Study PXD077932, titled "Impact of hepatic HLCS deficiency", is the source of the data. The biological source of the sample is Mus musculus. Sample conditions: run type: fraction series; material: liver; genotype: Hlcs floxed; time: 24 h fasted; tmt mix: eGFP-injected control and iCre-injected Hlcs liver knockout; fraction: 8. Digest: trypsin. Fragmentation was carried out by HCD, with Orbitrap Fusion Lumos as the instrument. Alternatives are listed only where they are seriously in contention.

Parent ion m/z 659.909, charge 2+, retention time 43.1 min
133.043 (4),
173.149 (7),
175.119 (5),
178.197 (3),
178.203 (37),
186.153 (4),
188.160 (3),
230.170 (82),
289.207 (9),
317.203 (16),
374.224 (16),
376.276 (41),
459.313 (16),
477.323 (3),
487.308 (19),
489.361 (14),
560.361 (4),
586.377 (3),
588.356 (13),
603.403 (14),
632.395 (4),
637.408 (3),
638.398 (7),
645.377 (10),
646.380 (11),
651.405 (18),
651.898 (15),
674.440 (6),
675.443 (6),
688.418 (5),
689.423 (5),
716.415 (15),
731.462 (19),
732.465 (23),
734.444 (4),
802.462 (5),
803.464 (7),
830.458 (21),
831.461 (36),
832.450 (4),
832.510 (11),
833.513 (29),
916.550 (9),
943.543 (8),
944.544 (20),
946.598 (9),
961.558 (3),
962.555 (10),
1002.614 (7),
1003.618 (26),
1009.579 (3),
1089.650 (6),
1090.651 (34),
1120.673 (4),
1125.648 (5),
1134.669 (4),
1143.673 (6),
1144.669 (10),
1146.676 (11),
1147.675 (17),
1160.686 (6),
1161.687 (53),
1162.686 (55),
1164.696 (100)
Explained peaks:
376.276: y1 +K(tmt)
489.361: y2 +L
603.403: y3 +N
674.440: y4 +A
731.462: y5 +G
832.510: y6 +T
1002.614: y8 +GL
317.203: b1 +(tmt)-S
374.224: b2 +G
487.308: b3 +L
588.356: b4 +T
645.377: b5 +G
716.415: b6 +A
830.458: b7 +N
943.543: b8 +L
586.377: y3-NH3
289.207: a1
459.313: a3
560.361: a4
688.418: a6
802.462: a7
230.170: intact tag
Possible peptides:
* (tmt)-SGLTGANLK(tmt) (95%)
Modifications: a TMT 6/10/11-plex tag on the N-terminus and a TMT 6/10/11-plex tag on K9
Theoretical neutral mass: 1317.8022 Da
Share of listed intensity explained: 36%
Stretches of unproven order: none